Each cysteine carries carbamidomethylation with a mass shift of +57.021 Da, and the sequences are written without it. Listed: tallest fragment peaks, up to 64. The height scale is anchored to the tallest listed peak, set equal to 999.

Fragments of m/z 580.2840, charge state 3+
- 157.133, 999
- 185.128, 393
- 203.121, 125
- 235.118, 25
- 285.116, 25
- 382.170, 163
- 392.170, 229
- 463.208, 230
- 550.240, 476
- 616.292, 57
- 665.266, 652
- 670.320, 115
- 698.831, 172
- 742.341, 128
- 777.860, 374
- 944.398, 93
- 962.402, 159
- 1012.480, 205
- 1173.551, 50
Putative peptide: AIASGPTEPFRETPHE
Conf.: 90%
Formula: C76H115N21O26
From protein: Transcriptional regulator, PadR family (PP_1057, Q88NZ6)
Location: 166-181
Species: Pseudomonas putida
Neutral mass: 1737.830 Da
Identified fragments: 157.133 [a2]; 185.128 [b2]; 235.118 [int(PH)]; 285.116 [y2]; 382.170 [y3]; 670.320 [y11(2+)]; 698.831 [y12(2+)]; 742.341 [y13(2+)]; 777.860 [y14(2+)]; 1012.480 [y8]

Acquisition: The sample under study is from Pseudomonas putida KT2440. Sample details: strain: PaW85 (KT2440 isogenic); material: whole cells; genotype: truA deletion; medium: M9 glucose + casamino acids; time: mid-log phase. Digested with trypsin. Instrument: LTQ Orbitrap XL.